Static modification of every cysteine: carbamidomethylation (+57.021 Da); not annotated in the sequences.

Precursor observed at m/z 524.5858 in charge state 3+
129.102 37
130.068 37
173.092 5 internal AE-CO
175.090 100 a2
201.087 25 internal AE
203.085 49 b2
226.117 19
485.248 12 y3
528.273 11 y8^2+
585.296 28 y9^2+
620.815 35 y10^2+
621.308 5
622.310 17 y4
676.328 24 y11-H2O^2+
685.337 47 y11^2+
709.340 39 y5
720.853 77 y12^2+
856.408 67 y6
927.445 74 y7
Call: MAEANKAFSHYRF (prob. 99%)
Formula: C71H102N20O19S
Mass error: +0.3 ppm
Bond coverage: 10 of 12
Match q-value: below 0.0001
Organism: Pseudomonas putida
Observed mass: 1570.736 Da

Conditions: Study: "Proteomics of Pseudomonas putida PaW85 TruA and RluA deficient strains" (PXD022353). The sample is from Pseudomonas putida KT2440. Sample conditions: strain: PaW85 (KT2440 isogenic); material: whole cells; genotype: wild type; medium: M9 glucose + casamino acids; time: mid-log phase. Digest: trypsin. MS used: LTQ Orbitrap XL.